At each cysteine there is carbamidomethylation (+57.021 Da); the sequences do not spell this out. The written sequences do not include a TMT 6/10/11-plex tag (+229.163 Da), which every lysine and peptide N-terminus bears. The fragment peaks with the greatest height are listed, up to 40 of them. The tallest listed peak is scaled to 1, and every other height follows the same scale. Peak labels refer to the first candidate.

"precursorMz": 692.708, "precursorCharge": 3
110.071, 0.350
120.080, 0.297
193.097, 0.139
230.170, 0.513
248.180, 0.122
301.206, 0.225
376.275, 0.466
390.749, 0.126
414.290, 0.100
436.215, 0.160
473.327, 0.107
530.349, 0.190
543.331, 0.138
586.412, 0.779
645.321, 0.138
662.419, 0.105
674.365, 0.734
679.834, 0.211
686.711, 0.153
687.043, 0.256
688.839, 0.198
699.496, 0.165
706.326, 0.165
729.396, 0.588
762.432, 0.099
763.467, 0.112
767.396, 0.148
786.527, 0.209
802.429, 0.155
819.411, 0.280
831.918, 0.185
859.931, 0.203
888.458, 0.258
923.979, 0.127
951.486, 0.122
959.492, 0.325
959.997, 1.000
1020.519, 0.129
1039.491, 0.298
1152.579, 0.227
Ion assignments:
y1 +K: 376.275
y4(2+) +TFR: 390.749
y9(2+): 674.365
y11(2+) +AD: 767.396
y12(2+) +E: 831.918
y13(2+) +I: 888.458
b1 +A: 301.206
b2 +I: 414.290
b3 +E: 543.331
b5 +AD: 729.396
b8 +FGS: 1020.519
y3-NH3: 662.419
y4-NH3: 763.467
precursor-H2O(3+): 686.711
F immonium: 120.080
tag ion: 230.170
precursor-H2O(3+) M+1: 687.043
Interpretation: AIEADFGSFETFRK
Match probability: 99%
Close rivals: none found
Modified residues: only the fixed ones; Elemental formula: C90[13C]8H148N20[15N]2O27; Source protein: Superoxide dismutase (CTHT_0019550, G0S339); Species: Chaetomium thermophilum; Measured neutral mass: 2075.102 Da

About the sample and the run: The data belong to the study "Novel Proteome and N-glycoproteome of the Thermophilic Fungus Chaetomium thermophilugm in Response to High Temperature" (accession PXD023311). Sample organism: Thermochaetoides thermophila. The sample: strain: CGMCC 3.17990; material: mycelium; medium: CCM medium; time: 3 days growth; temperature: 30, 50 and 55 °C mixed in one TMT set; fraction: 8. The peptides come from proteins digested with trypsin. Spectra were acquired by HCD fragmentation; the instrument was Q Exactive Plus.